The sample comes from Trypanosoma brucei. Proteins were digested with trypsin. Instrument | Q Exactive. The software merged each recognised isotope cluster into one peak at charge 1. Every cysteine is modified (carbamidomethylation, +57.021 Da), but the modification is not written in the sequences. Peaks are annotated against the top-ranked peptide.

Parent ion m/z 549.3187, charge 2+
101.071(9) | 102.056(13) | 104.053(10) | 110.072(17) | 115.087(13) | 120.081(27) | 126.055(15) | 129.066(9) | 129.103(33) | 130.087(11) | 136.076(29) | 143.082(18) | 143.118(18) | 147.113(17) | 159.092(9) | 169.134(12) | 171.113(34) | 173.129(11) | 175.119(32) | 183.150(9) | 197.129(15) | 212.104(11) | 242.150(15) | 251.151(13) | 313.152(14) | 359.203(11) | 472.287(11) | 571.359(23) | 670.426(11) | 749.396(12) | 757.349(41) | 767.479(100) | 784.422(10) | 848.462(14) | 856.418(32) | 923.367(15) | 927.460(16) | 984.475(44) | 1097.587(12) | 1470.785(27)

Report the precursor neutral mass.
(m/z − 1.00728) × 2 = 1096.623 Da.

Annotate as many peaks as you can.
  175.119 y1 +R
  359.203 y3 +PS
  472.287 y4 +L
  571.359 y5 +V
  670.426 y6 +V
  767.479 y7 +P
  143.082 b2 +AA
  212.104 b3-H2O
  313.152 b4-H2O
  115.087 a2

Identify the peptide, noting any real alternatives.
* AASTPVVLPSR, 99%

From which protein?
FCP1 homology domain-containing protein (Tb03.30P12.1170, Q57ZA0), residues 68 to 78.

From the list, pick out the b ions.
b2.

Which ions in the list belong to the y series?
y1, y3, y4, y5, y6 and y7.

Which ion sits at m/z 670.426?
Identity of m/z 670.426: y6 - the last 6 residues (VVLPSR), charge 1+.